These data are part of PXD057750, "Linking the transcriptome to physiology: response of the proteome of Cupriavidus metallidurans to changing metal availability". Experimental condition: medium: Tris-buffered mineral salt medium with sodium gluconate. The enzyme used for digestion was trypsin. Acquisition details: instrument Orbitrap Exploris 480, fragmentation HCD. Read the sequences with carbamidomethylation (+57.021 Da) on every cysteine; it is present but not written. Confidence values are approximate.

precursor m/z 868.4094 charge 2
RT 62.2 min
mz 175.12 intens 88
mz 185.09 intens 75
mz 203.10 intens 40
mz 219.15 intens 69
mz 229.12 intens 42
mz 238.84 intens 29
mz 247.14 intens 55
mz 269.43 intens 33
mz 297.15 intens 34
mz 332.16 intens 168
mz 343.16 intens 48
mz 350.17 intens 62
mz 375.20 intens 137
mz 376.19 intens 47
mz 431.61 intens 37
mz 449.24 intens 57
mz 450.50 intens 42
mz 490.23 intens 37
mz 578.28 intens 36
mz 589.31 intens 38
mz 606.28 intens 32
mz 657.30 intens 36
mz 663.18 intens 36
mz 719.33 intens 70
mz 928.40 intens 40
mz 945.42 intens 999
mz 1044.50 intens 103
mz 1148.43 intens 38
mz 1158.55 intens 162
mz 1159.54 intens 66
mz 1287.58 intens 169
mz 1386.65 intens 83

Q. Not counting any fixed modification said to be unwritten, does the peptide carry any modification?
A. None to report.

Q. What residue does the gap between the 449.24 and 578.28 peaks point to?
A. The difference is 129.04, which corresponds to glutamate (E), residue mass 129.04.

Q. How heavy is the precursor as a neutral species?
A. Computed: 1734.804 Da. Method: (m/z − 1.00728) × 2.

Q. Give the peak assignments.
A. 175.12 y1 +R; 375.20 y3 +AE; 490.23 y4 +D; 719.33 y7 +SAA; 945.42 y9 +PE; 1044.50 y10 +V; 1158.55 y11 +N; 1287.58 y12 +E; 1386.65 y13 +V; 203.10 b2 +TT; 350.17 b3 +F; 449.24 b4 +V; 578.28 b5 +E; 928.40 y9-NH3; 185.09 b2-H2O; 332.16 b3-H2O; 219.15 int(FV-CO); 229.12 int(VE); 247.14 int(FV); 343.16 int(VEN)

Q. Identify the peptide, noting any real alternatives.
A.
1. TTFVENVPESAADAER | very strong

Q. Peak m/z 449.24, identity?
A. The signal at m/z 449.24 corresponds to b4, namely the first 4 residues (TTFV), charge 1+.

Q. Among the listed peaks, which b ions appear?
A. b2, b3, b4 and b5.

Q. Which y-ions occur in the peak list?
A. y1, y3, y4, y7, y9, y10, y11, y12 and y13.